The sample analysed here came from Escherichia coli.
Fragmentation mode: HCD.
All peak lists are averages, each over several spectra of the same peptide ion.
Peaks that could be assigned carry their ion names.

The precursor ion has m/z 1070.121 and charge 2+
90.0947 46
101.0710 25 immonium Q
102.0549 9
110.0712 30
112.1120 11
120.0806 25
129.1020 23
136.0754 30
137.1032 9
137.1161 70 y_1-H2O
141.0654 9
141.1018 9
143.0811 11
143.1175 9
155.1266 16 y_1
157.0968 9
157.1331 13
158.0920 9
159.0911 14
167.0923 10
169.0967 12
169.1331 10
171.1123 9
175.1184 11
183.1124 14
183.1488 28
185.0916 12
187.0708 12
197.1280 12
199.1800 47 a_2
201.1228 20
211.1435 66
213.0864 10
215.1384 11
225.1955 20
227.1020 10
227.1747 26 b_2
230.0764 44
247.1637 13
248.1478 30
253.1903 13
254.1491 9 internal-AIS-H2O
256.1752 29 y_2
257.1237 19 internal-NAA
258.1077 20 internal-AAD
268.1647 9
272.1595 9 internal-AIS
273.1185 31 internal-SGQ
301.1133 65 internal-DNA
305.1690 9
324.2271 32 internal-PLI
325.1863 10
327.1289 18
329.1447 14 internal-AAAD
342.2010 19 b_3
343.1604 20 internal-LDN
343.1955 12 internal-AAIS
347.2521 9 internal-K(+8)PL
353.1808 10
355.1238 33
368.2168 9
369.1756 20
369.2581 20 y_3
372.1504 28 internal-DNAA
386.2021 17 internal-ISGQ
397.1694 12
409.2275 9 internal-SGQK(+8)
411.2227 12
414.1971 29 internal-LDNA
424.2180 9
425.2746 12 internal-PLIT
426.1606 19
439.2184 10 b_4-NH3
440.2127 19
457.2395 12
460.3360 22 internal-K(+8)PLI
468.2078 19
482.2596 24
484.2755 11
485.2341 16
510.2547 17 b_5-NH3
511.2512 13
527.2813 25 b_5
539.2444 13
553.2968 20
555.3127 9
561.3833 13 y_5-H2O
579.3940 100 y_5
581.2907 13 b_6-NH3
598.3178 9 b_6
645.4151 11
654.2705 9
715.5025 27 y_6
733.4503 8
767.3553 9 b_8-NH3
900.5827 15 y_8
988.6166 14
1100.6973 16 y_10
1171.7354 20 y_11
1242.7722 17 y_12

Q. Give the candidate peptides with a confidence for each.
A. LLDNAAADLAAISGQK(+8)PLITK(+8)
Est. probability: 99%